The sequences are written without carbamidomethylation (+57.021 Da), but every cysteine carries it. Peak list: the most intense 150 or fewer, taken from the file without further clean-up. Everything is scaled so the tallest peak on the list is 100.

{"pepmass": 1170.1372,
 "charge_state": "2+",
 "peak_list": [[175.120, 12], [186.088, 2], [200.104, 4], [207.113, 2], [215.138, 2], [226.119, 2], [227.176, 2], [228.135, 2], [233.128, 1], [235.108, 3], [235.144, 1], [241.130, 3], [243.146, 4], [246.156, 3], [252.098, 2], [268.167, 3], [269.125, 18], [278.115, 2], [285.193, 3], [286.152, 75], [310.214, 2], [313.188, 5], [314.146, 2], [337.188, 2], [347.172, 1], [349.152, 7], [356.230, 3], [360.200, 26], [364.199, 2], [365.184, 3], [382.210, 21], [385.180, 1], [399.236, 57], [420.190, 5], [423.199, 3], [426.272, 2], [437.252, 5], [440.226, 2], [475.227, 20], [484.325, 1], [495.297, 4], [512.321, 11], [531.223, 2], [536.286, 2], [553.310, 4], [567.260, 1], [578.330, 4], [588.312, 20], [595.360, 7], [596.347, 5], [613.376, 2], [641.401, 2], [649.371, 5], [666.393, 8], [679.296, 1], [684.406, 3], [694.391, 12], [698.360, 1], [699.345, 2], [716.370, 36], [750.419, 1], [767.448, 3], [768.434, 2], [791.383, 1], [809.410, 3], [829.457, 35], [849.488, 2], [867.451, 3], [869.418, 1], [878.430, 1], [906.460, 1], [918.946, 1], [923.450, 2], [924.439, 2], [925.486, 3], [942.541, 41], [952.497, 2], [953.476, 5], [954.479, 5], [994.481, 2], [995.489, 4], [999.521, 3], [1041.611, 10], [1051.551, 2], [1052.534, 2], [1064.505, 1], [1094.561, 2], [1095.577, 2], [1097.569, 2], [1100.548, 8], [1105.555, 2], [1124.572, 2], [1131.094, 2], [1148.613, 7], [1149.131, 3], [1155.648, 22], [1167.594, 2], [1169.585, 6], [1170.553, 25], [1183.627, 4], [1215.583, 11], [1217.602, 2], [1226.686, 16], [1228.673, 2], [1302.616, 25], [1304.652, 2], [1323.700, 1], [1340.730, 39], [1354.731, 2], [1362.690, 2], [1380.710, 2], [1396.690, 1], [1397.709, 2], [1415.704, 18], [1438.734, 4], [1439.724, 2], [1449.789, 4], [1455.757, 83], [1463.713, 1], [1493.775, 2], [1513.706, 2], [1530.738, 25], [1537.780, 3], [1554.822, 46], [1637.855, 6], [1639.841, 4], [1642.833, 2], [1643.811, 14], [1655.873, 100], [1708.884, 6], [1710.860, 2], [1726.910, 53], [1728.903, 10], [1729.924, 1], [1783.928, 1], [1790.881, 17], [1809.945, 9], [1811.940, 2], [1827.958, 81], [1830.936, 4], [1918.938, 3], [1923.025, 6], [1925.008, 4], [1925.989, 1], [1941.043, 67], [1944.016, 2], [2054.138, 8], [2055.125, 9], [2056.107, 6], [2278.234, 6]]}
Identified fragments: y1 +R (175.120) | y2 +A (246.156) | y3 +N (360.200) | y4 +D (475.227) | y5 +I (588.312) | y6 +Q (716.370) | y7 +L (829.457) | y8 +L (942.541) | y9 +V (1041.611) | y10 +N (1155.648) | y10^2 (578.330) | y11 +A (1226.686) | y12 +N (1340.730) | y13 +D (1455.757) | y14 +V (1554.822) | y15 +T (1655.873) | y16 +A (1726.910) | y17 +T (1827.958) | y18 +L (1941.043) | y19 +I (2054.138) | b2 +NK(+43.01) (286.152) | b3 +I (399.236) | b4 +L (512.321) | b6 +TA (684.406) | y6-H2O (698.360) | y6-NH3 (699.345) | y12-NH3 (1323.700) | y13-NH3 (1438.734) | y15-H2O (1637.855) | y17-H2O (1809.945) | y18-H2O (1923.025) | b2-NH3 (269.125) | b3-NH3 (382.210) | b4-NH3 (495.297) | b5-H2O (595.360) | b5-NH3 (596.347) | b6-H2O (666.393) | b7-H2O (767.448) | b7-NH3 (768.434) | b10-H2O (1095.577) | b11-NH3 (1167.594) | b13-NH3 (1380.710) | a4 (484.325) | int NA (186.088) | int LT (215.138) | int IL (227.176) | int K(+43.01)I (285.193) | y19 M+1 (2055.125)
Best candidate: NK(+43.01)ILTATVDNANVLLQIDNAR - 0.90
PTMs: carbamylation on K2; Calculated monoisotopic mass: 2338.2605 Da; Bonds covered: 19 of 20; Observed mass: 2338.260 Da

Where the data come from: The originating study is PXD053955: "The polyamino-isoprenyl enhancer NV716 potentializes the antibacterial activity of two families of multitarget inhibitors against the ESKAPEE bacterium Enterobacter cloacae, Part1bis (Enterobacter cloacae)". Derived from Enterobacter cloacae. Sample conditions: strain: ATCC 23355; material: cell lysate; extract: streptavidin enrichment of click-labelled proteins. enzyme=trypsin. Acquired on Q Exactive Plus. The software merged each recognised isotope cluster into one peak at charge 1.